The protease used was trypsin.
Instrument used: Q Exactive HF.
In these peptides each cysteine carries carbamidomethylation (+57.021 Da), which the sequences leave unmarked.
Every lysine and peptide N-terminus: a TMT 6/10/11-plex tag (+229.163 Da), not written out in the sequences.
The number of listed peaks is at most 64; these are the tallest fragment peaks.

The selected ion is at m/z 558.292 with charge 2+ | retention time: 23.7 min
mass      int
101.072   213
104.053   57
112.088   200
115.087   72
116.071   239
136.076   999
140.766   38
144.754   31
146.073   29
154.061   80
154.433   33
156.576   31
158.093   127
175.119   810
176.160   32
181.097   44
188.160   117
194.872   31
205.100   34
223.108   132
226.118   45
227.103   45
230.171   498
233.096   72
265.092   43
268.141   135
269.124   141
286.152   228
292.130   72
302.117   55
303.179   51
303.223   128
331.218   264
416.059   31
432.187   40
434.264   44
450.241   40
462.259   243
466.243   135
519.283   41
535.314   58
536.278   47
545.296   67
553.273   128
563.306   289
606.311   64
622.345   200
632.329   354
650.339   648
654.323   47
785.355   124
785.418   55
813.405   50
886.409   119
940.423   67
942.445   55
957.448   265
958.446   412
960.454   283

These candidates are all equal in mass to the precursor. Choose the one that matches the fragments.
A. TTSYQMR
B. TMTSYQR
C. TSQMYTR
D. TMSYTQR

B, i.e. TMTSYQR.

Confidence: 0.99
Fragment annotation: 101.072: imm Q, 104.053: imm M, 112.088: imm R-NH3, 136.076: imm Y, 158.093: y1-NH3, 175.119: y1, 205.100: internal MT-CO, 230.171: intact tag, 233.096: internal MT, 286.152: y2-NH3, 292.130: internal YQ, 303.179: y2, 303.223: a1, 331.218: b1, 434.264: a2, 462.259: b2, 466.243: y3, 535.314: a3, 545.296: b3-H2O, 553.273: y4, 563.306: b3, 622.345: a4, 632.329: b4-H2O, 650.339: b4, 654.323: y5, 785.355: y6, 813.405: b5